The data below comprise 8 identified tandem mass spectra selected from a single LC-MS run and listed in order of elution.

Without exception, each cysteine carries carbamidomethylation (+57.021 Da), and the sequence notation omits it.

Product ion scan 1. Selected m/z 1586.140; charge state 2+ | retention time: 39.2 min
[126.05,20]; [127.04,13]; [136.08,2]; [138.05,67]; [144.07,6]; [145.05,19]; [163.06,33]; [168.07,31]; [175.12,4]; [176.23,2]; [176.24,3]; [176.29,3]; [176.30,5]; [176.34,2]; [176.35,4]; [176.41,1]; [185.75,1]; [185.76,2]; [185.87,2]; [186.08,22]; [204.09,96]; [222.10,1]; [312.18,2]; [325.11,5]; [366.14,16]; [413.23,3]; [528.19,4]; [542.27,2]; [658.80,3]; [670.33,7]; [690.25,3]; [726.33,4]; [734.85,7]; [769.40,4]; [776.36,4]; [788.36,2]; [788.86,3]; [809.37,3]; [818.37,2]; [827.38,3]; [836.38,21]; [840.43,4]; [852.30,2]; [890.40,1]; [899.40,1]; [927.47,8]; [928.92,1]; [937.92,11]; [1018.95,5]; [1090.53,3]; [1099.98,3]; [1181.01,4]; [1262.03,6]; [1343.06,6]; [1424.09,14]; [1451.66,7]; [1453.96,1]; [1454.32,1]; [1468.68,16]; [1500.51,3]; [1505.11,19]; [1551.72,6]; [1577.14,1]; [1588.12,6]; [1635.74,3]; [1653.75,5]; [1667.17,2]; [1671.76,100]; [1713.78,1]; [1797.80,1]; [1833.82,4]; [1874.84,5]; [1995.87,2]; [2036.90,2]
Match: YTN[Glycan:HexNAc2Hex8]YSAVQETHR
Conf.: 90%
Alternative assignments: none in contention
Bond coverage: 9 of 11; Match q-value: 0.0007; Observed mass: 3170.265 Da
Annotation: Y immonium = 136.08; HexNAc fragment oxonium = 138.05; HexNAc fragment oxonium = 144.07; HexNAc-2H2O oxonium = 168.07; y1 = 175.12; HexNAc-H2O oxonium = 186.08; HexNAc oxonium = 204.09; y2 = 312.18; HexHexNAc oxonium = 366.14; y3 = 413.23; Hex2HexNAc oxonium = 528.19; y4 = 542.27; y5 = 670.33; Y0^2 = 734.85; y6 = 769.40; Y1^2 = 836.38; y7 = 840.43; y8 = 927.47; Y2^2 = 937.92; Y3^2 = 1018.95; y9 = 1090.53; Y4^2 = 1099.98; Y5^2 = 1181.01; Y0 = 1468.68; Y1 = 1671.76; Y2 = 1874.84; Y3 = 2036.90

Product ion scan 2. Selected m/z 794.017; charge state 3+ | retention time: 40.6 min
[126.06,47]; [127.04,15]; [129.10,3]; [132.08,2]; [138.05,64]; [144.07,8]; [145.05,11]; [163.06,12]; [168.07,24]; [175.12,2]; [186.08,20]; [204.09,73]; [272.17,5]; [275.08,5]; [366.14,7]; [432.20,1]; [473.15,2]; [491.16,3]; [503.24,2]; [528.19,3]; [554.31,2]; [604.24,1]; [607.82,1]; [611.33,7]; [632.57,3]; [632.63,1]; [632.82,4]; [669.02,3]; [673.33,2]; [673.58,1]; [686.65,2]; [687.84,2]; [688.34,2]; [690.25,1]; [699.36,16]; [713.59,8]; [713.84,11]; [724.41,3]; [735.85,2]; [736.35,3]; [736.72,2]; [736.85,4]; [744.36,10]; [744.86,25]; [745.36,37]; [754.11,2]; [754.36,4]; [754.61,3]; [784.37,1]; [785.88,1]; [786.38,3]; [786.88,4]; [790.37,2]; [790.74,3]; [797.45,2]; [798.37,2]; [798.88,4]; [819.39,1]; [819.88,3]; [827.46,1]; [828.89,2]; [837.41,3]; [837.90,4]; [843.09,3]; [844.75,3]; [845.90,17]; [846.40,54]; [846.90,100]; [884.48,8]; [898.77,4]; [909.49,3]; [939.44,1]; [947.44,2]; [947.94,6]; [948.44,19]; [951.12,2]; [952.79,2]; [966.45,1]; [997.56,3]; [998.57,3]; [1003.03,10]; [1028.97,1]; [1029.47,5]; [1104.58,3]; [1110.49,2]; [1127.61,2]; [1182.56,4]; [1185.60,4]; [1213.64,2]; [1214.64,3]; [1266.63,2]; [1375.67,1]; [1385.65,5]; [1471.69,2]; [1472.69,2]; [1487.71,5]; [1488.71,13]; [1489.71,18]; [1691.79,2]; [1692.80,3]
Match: N[Glycan:HexNAc2Hex3]CSEIGKPVACPR
Conf.: 90%
Alternative assignments: none in contention
Bond coverage: 9 of 12; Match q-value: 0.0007; Observed mass: 2379.029 Da
Annotation: HexNAc fragment oxonium = 138.05; HexNAc fragment oxonium = 144.07; HexNAc-2H2O oxonium = 168.07; y1 = 175.12; HexNAc-H2O oxonium = 186.08; HexNAc oxonium = 204.09; y2 = 272.17; b2 = 275.08; HexHexNAc oxonium = 366.14; y3 = 432.20; b4-H2O = 473.15; b4 = 491.16; y4 = 503.24; Hex2HexNAc oxonium = 528.19; b5 = 604.24; y6 = 699.36; Y0^2 = 744.36; y7 = 827.46; Y1^2 = 845.90; y8 = 884.48; Y2^2 = 947.44; y9 = 997.56; y9 13C = 998.57; y11 = 1213.64; Y0 = 1487.71

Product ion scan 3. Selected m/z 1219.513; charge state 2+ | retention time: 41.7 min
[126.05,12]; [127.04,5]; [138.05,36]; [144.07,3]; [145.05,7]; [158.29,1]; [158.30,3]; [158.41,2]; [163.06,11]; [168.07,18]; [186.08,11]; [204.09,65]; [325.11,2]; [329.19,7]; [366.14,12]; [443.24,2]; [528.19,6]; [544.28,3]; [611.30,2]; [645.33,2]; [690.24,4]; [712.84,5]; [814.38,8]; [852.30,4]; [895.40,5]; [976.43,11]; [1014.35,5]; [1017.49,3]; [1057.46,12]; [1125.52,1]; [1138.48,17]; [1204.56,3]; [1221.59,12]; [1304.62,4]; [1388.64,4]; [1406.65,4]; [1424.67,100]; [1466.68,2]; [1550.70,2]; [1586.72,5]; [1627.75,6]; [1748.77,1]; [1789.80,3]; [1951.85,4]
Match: LGEYN[Glycan:HexNAc2Hex5]TTNPGR
Conf.: 90%
Alternative assignments: none in contention
Bond coverage: 4 of 10; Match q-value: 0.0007; Observed mass: 2437.011 Da
Annotation: HexNAc fragment oxonium = 138.05; HexNAc fragment oxonium = 144.07; HexNAc-2H2O oxonium = 168.07; HexNAc-H2O oxonium = 186.08; HexNAc oxonium = 204.09; y3 = 329.19; HexHexNAc oxonium = 366.14; y4 = 443.24; Hex2HexNAc oxonium = 528.19; y5 = 544.28; Y0^2 = 611.30; y6 = 645.33; Y1^2 = 712.84; Y2^2 = 814.38; Y3^2 = 895.40; Y4^2 = 976.43; Y5^2 = 1057.46; Y0 = 1221.59; Y1 = 1424.67; Y2 = 1627.75; Y3 = 1789.80; Y4 = 1951.85

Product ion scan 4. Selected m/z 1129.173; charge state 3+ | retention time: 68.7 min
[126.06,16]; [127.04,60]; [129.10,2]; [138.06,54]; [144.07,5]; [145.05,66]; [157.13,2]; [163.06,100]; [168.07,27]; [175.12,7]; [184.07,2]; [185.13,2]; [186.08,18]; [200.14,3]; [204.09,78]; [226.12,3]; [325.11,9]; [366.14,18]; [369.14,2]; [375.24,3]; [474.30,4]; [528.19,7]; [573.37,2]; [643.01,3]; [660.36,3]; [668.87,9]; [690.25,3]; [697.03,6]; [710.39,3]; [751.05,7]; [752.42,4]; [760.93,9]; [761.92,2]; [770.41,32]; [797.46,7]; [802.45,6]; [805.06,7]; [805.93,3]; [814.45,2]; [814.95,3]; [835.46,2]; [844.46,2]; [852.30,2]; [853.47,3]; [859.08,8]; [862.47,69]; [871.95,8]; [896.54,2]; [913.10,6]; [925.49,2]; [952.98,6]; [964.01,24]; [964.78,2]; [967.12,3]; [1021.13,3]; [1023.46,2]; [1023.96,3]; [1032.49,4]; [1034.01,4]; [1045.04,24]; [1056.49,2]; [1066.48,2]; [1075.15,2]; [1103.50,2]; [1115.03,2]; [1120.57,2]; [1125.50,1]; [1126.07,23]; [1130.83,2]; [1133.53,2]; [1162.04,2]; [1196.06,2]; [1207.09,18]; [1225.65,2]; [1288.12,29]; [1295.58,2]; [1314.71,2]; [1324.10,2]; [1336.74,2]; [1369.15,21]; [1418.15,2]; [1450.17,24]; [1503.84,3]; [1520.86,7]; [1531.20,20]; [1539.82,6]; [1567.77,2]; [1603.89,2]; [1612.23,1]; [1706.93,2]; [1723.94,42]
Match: IAPQTN[Glycan:HexNAc2Hex9]VSHVVTVR
Conf.: 90%
Alternative assignments: none in contention
Bond coverage: 7 of 13; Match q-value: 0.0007; Observed mass: 3384.497 Da
Annotation: HexNAc fragment oxonium = 138.06; HexNAc fragment oxonium = 144.07; a2 = 157.13; HexNAc-2H2O oxonium = 168.07; y1 = 175.12; b2 = 185.13; HexNAc-H2O oxonium = 186.08; HexNAc oxonium = 204.09; internal PQ = 226.12; HexHexNAc oxonium = 366.14; y3 = 375.24; y4 = 474.30; Hex2HexNAc oxonium = 528.19; y5 = 573.37; Y2^3 = 643.01; y12-NH3^2 = 660.36; y12^2 = 668.87; Y3^3 = 697.03; Y4^3 = 751.05; Y0^2 = 760.93; y7 = 797.46; Y5^3 = 805.06; Y1^2 = 862.47; y8 = 896.54; Y2^2 = 964.01; Y3^2 = 1045.04; Y4^2 = 1126.07; Y5^2 = 1207.09; y12 = 1336.74; Y0 = 1520.86; Y1 = 1723.94

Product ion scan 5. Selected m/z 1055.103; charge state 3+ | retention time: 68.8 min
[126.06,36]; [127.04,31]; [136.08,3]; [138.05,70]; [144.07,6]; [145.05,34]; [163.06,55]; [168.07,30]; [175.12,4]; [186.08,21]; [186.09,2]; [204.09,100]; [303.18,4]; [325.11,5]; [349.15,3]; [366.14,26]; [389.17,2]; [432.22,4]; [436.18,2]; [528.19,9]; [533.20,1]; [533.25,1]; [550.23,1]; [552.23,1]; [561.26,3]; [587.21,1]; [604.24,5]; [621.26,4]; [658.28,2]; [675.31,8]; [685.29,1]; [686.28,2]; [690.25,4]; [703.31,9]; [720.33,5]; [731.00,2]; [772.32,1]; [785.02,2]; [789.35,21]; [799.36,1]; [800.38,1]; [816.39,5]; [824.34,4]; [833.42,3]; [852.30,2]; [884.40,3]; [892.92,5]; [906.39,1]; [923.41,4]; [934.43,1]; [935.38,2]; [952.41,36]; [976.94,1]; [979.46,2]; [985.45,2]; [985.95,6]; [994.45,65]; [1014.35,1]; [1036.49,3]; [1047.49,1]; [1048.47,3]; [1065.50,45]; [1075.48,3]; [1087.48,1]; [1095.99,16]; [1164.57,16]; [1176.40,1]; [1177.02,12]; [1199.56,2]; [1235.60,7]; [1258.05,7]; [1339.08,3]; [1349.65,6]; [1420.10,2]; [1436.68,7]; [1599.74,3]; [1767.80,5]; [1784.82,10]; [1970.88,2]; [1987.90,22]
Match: AN[Glycan:HexNAc2Hex6]YSNAVLYNNEEQR
Conf.: 90%
Alternative assignments: none in contention
Bond coverage: 13 of 14; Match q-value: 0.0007; Observed mass: 3162.287 Da
Annotation: Y immonium = 136.08; HexNAc fragment oxonium = 138.05; HexNAc fragment oxonium = 144.07; HexNAc-2H2O oxonium = 168.07; y1 = 175.12; HexNAc-H2O oxonium = 186.08; b2 = 186.09; HexNAc oxonium = 204.09; y2 = 303.18; b3 = 349.15; HexHexNAc oxonium = 366.14; y3 = 432.22; b4 = 436.18; Hex2HexNAc oxonium = 528.19; b5-NH3 = 533.20; y8^2 = 533.25; b5 = 550.23; y4 = 561.26; b6-NH3 = 604.24; b6 = 621.26; y5-NH3 = 658.28; y5 = 675.31; b7-NH3 = 703.31; b7 = 720.33; Y2^3 = 731.00; y6-NH3 = 772.32; Y3^3 = 785.02; y6 = 789.35; y13^2 = 800.38; b8-NH3 = 816.39; b8 = 833.42; Y0^2 = 892.92; y7-NH3 = 935.38; y7 = 952.41; b9-NH3 = 979.46; Y1^2 = 994.45; y8-H2O = 1047.49; y8-NH3 = 1048.47; y8 = 1065.50; Y2^2 = 1095.99; y9 = 1164.57; Y3^2 = 1177.02; y10 = 1235.60; Y4^2 = 1258.05; Y5^2 = 1339.08; y11 = 1349.65; y12 = 1436.68; y13 = 1599.74; Y0 = 1784.82; Y1 = 1987.90

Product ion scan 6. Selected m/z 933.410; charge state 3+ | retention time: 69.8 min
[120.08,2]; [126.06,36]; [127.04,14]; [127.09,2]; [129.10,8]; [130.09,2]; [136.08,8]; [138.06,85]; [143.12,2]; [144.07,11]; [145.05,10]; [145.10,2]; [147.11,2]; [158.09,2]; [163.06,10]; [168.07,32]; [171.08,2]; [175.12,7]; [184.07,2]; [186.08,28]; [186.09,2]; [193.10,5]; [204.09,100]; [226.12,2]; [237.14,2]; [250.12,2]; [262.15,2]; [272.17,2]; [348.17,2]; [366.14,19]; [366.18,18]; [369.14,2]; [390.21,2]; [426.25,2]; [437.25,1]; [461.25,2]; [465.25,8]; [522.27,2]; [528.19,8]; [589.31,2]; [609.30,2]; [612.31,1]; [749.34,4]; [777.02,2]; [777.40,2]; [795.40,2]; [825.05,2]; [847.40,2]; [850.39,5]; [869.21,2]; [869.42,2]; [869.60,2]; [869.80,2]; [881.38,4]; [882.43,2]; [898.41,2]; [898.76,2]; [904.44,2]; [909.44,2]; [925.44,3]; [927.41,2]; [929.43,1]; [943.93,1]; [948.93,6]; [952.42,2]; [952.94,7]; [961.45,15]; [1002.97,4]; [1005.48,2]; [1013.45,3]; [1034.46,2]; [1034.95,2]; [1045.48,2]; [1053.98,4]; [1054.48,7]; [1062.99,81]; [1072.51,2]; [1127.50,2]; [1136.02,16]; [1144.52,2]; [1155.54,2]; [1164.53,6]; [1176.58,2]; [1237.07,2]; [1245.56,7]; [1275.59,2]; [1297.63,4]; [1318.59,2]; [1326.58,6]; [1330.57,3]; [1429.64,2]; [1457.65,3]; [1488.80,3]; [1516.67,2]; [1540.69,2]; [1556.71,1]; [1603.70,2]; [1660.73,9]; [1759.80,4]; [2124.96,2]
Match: DLHVGSSVN[Glycan:HexNAc2Hex2Fuc1]YTCQAQSR
Conf.: 90%
Alternative assignments: none in contention
Bond coverage: 14 of 16; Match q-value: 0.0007; Observed mass: 2797.208 Da
Annotation: Y immonium = 136.08; HexNAc fragment oxonium = 138.06; HexNAc fragment oxonium = 144.07; y1-NH3 = 158.09; HexNAc-2H2O oxonium = 168.07; y1 = 175.12; HexNAc-H2O oxonium = 186.08; HexNAc oxonium = 204.09; internal HV = 237.14; y2 = 262.15; b3-H2O = 348.17; HexHexNAc oxonium = 366.14; b3 = 366.18; y3 = 390.21; a4 = 437.25; y4 = 461.25; b4 = 465.25; b5 = 522.27; Hex2HexNAc oxonium = 528.19; y5 = 589.31; b6 = 609.30; y6 = 749.34; b8-H2O = 777.40; b8 = 795.40; y15^2 = 847.40; y7 = 850.39; b9 = 909.44; Y0^2 = 961.45; y8 = 1013.45; Y1^2 = 1062.99; b10 = 1072.51; y9 = 1127.50; Y1+Fuc^2 = 1136.02; b11-H2O = 1155.54; Y2^2 = 1164.53; Y3^2 = 1245.56; Y4^2 = 1326.58; y13 = 1457.65; y14 = 1556.71; b15 = 1660.73; Y1 = 2124.96

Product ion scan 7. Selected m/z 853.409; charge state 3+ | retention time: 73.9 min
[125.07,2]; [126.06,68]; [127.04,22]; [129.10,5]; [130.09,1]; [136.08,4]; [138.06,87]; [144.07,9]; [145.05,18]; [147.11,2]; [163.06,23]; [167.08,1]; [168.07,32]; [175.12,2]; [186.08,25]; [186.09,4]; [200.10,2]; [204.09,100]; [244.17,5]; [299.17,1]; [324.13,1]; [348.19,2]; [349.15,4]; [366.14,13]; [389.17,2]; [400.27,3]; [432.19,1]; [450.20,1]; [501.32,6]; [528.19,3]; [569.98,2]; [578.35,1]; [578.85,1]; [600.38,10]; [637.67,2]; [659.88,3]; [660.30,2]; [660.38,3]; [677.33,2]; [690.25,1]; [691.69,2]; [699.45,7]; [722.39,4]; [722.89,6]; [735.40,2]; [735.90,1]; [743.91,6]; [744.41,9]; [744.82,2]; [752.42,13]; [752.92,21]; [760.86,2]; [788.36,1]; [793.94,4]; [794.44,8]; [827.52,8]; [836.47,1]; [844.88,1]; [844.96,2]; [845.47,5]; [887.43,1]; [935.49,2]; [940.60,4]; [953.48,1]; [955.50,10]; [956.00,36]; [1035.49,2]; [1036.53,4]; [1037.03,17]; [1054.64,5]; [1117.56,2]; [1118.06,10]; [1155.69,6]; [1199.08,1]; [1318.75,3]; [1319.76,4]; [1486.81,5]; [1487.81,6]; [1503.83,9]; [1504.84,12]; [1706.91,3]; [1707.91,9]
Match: AN[Glycan:HexNAc2Hex4]YTNLQVVTRPK
Conf.: 90%
Alternative assignments: none in contention
Bond coverage: 11 of 12; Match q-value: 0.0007; Observed mass: 2557.205 Da
Annotation: y1-H2O = 129.10; y1-NH3 = 130.09; Y immonium = 136.08; HexNAc fragment oxonium = 138.06; HexNAc fragment oxonium = 144.07; y1 = 147.11; HexNAc-2H2O oxonium = 168.07; HexNAc-H2O oxonium = 186.08; b2 = 186.09; HexNAc oxonium = 204.09; y2 = 244.17; b3 = 349.15; HexHexNAc oxonium = 366.14; y3 = 400.27; b4-H2O = 432.19; b4 = 450.20; y4 = 501.32; Hex2HexNAc oxonium = 528.19; y10^2 = 578.35; y10^2 13C = 578.85; y5 = 600.38; y11^2 = 659.88; b6-NH3 = 660.30; y11^2 13C = 660.38; b6 = 677.33; y6 = 699.45; Y0^2 = 752.42; Y0^2 13C = 752.92; b7-NH3 = 788.36; y7 = 827.52; b8-NH3 = 887.43; y8 = 940.60; Y2^2 = 955.50; Y3^2 = 1036.53; y9 = 1054.64; Y4^2 = 1117.56; y10 = 1155.69; y11 = 1318.75; y11 13C = 1319.76; Y0 = 1503.83; Y0 13C = 1504.84; Y1 = 1706.91

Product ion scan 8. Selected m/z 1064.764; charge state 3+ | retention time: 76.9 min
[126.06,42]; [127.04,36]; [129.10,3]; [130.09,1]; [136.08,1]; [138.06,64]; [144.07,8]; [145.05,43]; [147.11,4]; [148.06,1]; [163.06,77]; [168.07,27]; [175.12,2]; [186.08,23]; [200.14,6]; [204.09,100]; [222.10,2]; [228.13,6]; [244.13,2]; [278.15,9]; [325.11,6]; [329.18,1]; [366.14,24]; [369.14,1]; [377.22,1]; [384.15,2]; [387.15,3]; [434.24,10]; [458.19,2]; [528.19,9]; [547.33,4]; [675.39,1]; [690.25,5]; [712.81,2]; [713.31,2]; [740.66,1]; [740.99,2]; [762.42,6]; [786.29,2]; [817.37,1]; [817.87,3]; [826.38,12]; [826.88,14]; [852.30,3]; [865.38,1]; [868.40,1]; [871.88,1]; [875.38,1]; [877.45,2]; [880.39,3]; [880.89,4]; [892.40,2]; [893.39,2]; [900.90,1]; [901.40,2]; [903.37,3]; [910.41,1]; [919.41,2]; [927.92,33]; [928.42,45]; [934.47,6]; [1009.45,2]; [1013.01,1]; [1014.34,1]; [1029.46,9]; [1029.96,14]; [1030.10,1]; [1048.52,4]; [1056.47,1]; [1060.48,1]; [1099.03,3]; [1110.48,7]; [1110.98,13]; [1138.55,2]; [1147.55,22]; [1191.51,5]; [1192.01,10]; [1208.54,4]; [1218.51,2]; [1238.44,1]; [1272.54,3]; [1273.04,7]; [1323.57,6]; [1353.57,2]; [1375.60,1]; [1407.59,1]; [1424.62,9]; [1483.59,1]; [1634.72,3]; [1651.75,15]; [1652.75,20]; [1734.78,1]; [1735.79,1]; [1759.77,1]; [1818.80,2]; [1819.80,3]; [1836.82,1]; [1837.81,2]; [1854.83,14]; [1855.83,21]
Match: N[Glycan:HexNAc2Hex7]LTDCNGDSQIGVMK
Conf.: 90%
Alternative assignments: none in contention
Bond coverage: 13 of 14; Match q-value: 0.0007; Observed mass: 3191.270 Da
Annotation: y1-H2O = 129.10; y1-NH3 = 130.09; HexNAc fragment oxonium = 138.06; HexNAc fragment oxonium = 144.07; y1 = 147.11; HexNAc-2H2O oxonium = 168.07; HexNAc-H2O oxonium = 186.08; a2 = 200.14; HexNAc oxonium = 204.09; b2 = 228.13; y2 = 278.15; b3 = 329.18; HexHexNAc oxonium = 366.14; y3 = 377.22; y4 = 434.24; Hex2HexNAc oxonium = 528.19; y5 = 547.33; y6 = 675.39; y13^2 = 712.81; y13^2 13C = 713.31; Y3^3 = 740.66; Y3^3 13C = 740.99; y7 = 762.42; Y0^2 = 826.38; Y0^2 13C = 826.88; y8 = 877.45; Y1^2 = 927.92; Y1^2 13C = 928.42; y9 = 934.47; Y2^2 = 1029.46; Y2^2 13C = 1029.96; y10 = 1048.52; Y3^2 = 1110.48; Y3^2 13C = 1110.98; y11-NH3 = 1191.51; y11 = 1208.54; b11 = 1218.51; Y5^2 = 1272.54; Y5^2 13C = 1273.04; y12 = 1323.57; y13-NH3 = 1407.59; y13 = 1424.62; Y0 = 1651.75; Y0 13C = 1652.75; Y1 = 1854.83; Y1 13C = 1855.83

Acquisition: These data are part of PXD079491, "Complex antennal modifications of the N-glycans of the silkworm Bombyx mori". The origin of the sample is Bombyx mori. Recorded for this sample: extract: HILIC glycopeptide enrichment, trypsin in-solution digest. The peptides come from proteins digested with trypsin. The mass spectrometer used was Q Exactive HF, with HCD as the fragmentation method.